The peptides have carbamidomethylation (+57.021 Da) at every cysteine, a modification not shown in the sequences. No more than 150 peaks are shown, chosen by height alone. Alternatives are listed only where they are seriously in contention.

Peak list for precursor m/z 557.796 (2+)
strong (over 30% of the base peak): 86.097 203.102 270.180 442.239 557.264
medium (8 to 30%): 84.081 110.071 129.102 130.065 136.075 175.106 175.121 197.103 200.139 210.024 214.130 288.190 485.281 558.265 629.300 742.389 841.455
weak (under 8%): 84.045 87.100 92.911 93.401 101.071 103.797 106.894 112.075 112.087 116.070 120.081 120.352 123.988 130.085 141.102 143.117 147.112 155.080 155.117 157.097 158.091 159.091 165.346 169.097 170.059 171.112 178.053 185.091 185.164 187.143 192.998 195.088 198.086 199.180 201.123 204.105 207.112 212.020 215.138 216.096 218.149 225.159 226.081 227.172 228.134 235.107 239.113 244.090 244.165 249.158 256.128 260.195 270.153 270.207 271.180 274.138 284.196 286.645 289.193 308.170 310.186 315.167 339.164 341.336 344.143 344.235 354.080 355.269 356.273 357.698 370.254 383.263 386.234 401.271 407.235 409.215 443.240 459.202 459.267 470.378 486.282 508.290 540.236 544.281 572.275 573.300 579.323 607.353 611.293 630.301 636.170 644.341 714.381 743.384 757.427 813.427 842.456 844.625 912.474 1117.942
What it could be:
#1 YAVTHGIVAPS | 99%
Molecular formula: C51H79N13O15
Share of listed intensity explained: 36%
Cleavages seen: 6 of 10
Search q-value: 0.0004
Source protein: Response regulator, LuxR family (NITMOv2_4017, A0A0K2GHK1)
Position in protein: 204-214
Organism: Nitrospira moscoviensis
Neutral mass: 1113.577 Da
Order not shown by the fragments: Y1-A2, V3-H5, P10-S11
Peak assignments: 86.10: imm. L/I; 87.10: imm. L/I 13C; 110.07: imm. H; 136.08: imm. Y; 185.09: y2-H2O; 203.10: y2; 204.11: y2 13C; 207.11: a2; 235.11: b2; 256.13: y3-H2O; 270.18: internal GIV; 271.18: internal GIV 13C; 274.14: y3; 284.20: internal IVA; 286.65: b5^2+; 308.17: internal HGI; 407.24: internal HGIV; 409.22: internal AVTH; 572.28: b5; 611.29: b6-H2O; 629.30: b6; 630.30: b6 13C; 742.39: b7; 841.46: b8; 842.46: b8 13C

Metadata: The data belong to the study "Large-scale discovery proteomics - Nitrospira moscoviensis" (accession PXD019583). This one is from Nitrospira moscoviensis. The sample: run type: fraction series; strain: M-1; genome: NZ_CP011801.1; material: cells; medium: NOB mineral salts medium with nitrite; setting: membrane bioreactor, steady state; extract: soluble protein fraction, high pH reversed-phase fractionated; fraction: high pH fraction 3. Digestion: trypsin. Acquired on Q Exactive.